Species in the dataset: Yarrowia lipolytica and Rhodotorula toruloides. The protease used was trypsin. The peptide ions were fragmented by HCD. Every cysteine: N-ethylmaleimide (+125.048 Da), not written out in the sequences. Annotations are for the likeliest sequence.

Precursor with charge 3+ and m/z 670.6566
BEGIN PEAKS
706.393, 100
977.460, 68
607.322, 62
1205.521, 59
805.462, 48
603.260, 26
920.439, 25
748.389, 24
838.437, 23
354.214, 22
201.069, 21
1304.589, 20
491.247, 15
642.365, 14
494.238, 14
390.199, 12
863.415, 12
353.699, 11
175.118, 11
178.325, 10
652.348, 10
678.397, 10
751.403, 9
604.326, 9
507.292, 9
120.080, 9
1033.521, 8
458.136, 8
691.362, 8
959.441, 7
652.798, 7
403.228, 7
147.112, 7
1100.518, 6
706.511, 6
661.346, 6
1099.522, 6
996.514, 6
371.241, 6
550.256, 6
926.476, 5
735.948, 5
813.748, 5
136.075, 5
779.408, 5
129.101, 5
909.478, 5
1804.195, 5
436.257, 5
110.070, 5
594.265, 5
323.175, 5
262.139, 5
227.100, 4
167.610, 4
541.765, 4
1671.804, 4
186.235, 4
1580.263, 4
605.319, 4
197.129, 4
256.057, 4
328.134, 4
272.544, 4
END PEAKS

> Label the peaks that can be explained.
110.070 (imm. H), 129.101 (y1-H2O), 147.112 (y1), 262.139 (y2), 328.134 (VC internal), 353.699 (b7²⁺), 390.199 (y4), 403.228 (b8²⁺), 458.136 (CGGD internal), 491.247 (y5), 494.238 (b5), 594.265 (y12-H2O²⁺), 603.260 (y12²⁺), 604.326 (y6), 607.322 (b6), 652.798 (y13²⁺), 678.397 (a7), 691.362 (y7), 706.393 (b7), 748.389 (y8), 805.462 (b8), 863.415 (y9), 920.439 (y10), 959.441 (y11-H2O), 977.460 (y11), 1033.521 (b9), 1205.521 (y12), 1304.589 (y13)

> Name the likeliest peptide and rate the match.
1. HGIDALVVCGGDGSLTGADK (99%)